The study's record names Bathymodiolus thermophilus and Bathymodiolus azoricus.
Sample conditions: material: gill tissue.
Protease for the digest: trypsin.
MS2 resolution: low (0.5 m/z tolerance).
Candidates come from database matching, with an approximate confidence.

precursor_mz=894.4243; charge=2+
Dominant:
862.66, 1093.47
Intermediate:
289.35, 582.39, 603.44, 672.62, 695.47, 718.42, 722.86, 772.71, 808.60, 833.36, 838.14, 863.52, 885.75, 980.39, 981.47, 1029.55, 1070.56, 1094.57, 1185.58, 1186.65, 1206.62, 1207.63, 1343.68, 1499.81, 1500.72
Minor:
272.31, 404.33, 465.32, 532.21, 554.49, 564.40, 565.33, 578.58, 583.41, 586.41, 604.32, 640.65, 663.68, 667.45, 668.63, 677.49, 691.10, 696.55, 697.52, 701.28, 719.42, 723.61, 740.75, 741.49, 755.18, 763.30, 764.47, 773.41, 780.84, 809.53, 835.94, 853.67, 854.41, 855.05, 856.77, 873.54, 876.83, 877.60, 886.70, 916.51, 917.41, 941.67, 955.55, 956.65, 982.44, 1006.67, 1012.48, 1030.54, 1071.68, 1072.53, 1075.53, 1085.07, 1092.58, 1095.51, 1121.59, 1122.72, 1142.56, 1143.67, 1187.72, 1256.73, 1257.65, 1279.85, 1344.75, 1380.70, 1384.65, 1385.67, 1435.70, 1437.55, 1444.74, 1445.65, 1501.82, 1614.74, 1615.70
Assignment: IMVTHLLM[Oxidation]DDAQDNR
Est. probability: 99%
Precursor mass error: -0.1 ppm
Intensity explained: 59%
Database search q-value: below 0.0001
From protein: AprA (aprA, A8JZM3)
Order taken from the database: N14-R15
Peaks accounted for: 289.35 y2, 404.33 y3, 532.21 y4, 603.44 y5, 718.42 y6, 833.36 y7, 980.39 y8, 1093.47 y9, 1206.62 y10, 1343.68 y11, 672.62 y11^2+, 1444.74 y12, 722.86 y12^2+, 772.71 y13^2+, 838.14 y14^2+, 582.39 b5, 695.47 b6, 808.60 b7, 955.55 b8, 1070.56 b9, 1185.58 b10, 1256.73 b11, 1384.65 b12, 1499.81 b13, 586.41 y5-NH3, 701.28 y6-NH3, 1075.53 y9-H2O, 564.40 b5-H2O, 677.49 b6-H2O, 554.49 a5, 667.45 a6, 885.75 prec-H2O^2+, 565.33 b5-H2O 13C, 583.41 b5 13C, 604.32 y5 13C, 696.55 b6 13C, 719.42 y6 13C, 956.65 b8 13C, 981.47 y8 13C, 1071.68 b9 13C, 1094.57 y9 13C, 1186.65 b10 13C, 1207.63 y10 13C, 1257.65 b11 13C, 1344.75 y11 13C, 1385.67 b12 13C, 1500.72 b13 13C